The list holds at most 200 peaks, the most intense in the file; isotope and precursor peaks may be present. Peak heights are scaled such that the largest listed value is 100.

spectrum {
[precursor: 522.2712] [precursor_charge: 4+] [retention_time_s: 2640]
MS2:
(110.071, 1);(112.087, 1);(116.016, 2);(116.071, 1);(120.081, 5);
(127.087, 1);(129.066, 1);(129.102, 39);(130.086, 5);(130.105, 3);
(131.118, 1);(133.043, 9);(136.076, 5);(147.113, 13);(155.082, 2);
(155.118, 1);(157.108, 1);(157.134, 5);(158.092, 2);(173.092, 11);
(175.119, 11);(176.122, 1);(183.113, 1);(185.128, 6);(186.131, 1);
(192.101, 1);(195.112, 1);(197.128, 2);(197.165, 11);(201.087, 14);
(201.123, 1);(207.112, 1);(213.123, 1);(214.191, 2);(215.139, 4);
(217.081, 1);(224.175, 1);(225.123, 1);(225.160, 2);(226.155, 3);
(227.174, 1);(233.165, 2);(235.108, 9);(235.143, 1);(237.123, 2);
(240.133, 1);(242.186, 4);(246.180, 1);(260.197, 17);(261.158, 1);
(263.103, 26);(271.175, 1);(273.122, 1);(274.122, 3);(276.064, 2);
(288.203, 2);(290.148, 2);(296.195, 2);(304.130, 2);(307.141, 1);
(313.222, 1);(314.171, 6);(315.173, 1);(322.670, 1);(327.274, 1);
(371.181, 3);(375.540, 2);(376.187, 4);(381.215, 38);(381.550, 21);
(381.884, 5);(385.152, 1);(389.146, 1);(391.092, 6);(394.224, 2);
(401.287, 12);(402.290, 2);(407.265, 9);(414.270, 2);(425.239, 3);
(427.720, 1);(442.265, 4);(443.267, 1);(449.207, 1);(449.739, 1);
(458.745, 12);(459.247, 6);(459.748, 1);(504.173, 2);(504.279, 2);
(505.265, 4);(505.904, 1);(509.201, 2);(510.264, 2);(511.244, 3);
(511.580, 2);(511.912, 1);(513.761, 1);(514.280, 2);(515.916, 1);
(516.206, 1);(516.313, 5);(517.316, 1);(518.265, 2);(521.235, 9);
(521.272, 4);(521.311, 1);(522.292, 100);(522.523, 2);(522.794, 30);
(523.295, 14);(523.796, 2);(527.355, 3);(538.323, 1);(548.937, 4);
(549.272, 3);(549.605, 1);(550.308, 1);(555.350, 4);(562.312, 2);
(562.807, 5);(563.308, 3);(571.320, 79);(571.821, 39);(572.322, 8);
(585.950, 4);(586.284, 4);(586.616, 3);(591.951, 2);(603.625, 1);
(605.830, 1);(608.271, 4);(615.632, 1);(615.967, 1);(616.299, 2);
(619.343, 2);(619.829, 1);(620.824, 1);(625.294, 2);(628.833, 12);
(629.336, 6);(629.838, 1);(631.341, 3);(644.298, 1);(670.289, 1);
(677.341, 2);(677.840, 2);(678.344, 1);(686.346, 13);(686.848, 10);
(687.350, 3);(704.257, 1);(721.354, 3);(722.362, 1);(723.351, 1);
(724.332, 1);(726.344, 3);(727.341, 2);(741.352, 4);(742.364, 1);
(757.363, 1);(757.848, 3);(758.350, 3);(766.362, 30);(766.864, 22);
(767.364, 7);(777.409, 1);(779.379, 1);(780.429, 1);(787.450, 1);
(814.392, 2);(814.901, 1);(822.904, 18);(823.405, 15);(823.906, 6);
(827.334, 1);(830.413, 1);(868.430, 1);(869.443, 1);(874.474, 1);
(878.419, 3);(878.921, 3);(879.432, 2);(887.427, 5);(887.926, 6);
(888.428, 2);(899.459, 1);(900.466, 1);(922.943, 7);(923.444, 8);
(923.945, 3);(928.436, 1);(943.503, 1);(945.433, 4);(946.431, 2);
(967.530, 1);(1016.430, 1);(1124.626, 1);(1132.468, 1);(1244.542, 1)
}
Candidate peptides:
#1 KIAELC[Carbamidomethyl]DDPKERDDILR - 0.99
PTMs: carbamidomethylation on C6
Explained intensity: 58%
Bonds covered: 14 of 16
Order taken from the database: K1-I2, P9-K10
Fragment annotation: 571.320 is y9++, 571.821 is y9++ 13C, 381.215 is y9+++, 766.362 is y12++, 766.864 is y12++ 13C, 381.550 is y9+++ 13C, 822.904 is y13++, 823.405 is y13++ 13C, 201.087 is internal-AE, 686.346 is y11++, 458.745 is y7++, 401.287 is y3, 628.833 is y10++, 173.092 is internal-AE-CO, 175.119 is y1, 686.848 is y11++ 13C, 133.043 is imm. C(cam), 572.322 is y9++ 13C2, 923.444 is y15++ 13C, 767.364 is y12++ 13C2, 922.943 is y15++, 629.336 is y10++ 13C, 459.247 is y7++ 13C, 887.926 is y14++ 13C, 185.128 is internal-IA, 314.171 is internal-IAE, 823.906 is y13++ 13C2, 391.092 is internal-C[Carbamidomethyl]DD, 887.427 is y14++, 381.884 is y9+++ 13C2, 562.807 is y9-NH3++, 157.134 is internal-IA-CO, 516.313 is y4, 442.265 is b4, 741.352 is internal-PKERDD, 555.350 is b5, 945.433 is b8, 548.937 is y13+++, 242.186 is b2, 425.239 is b4-NH3, 878.419 is y14-H2O++, 878.921 is y14-H2O++ 13C, 527.355 is a5, 757.848 is y12-NH3++, 549.272 is y13+++ 13C, 687.350 is y11++ 13C2, 511.244 is y12+++, 226.155 is internal-PK, 631.341 is y5, 758.350 is y12-NH3++ 13C, 923.945 is y15++ 13C2, 563.308 is y9-NH3++ 13C, 274.122 is internal-LC[Carbamidomethyl], 814.392 is y13-NH3++, 214.191 is a2, 394.224 is y6++, 888.428 is y14++ 13C2, 276.064 is internal-C[Carbamidomethyl]D, 402.290 is y3 13C, 677.840 is y11-H2O++ 13C, 946.431 is b8 13C, 511.580 is y12+++ 13C, 514.280 is y8-NH3++, 288.203 is y2, 504.173 is internal-LC[Carbamidomethyl]DD, 225.160 is b2-NH3, 677.341 is y11-H2O++, 158.092 is y1-NH3, 616.299 is y15+++ 13C2, 414.270 is a4, 562.312 is y9-H2O++, 591.951 is y14+++, 296.195 is b3-NH3, 315.173 is internal-IAE 13C, 615.967 is y15+++ 13C, 224.175 is b2-H2O, 313.222 is b3, 615.632 is y15+++, 449.739 is y7-H2O++, 271.175 is y2-NH3, 517.316 is y4 13C, 213.123 is b4-NH3++, 757.363 is y12-H2O++, 459.748 is y7++ 13C2, 619.829 is y10-H2O++, 538.323 is b5-NH3, 511.912 is y12+++ 13C2, 549.605 is y13+++ 13C2, 814.901 is y13-NH3++ 13C, 186.131 is internal-IA 13C, 629.838 is y10++ 13C2, 176.122 is y1 13C, 830.413 is b7, 443.267 is b4 13C, 389.146 is internal-LC[Carbamidomethyl]D, 516.206 is internal-ERDD, 157.108 is y1-H2O, 112.087 is imm. R-NH3, 899.459 is y7-NH3, 227.174 is internal-IL, 678.344 is y11-H2O++ 13C2

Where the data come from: This one is from Homo sapiens. The sample: clinical group: histologically normal; time: adult; material: pancreas; extract: SDS-PAGE gel protein fractionation; method: gel fractionation, LTQ Orbitrap Elite; fraction: 07. Proteins were proteolysed with trypsin. Method used for fragmentation: HCD.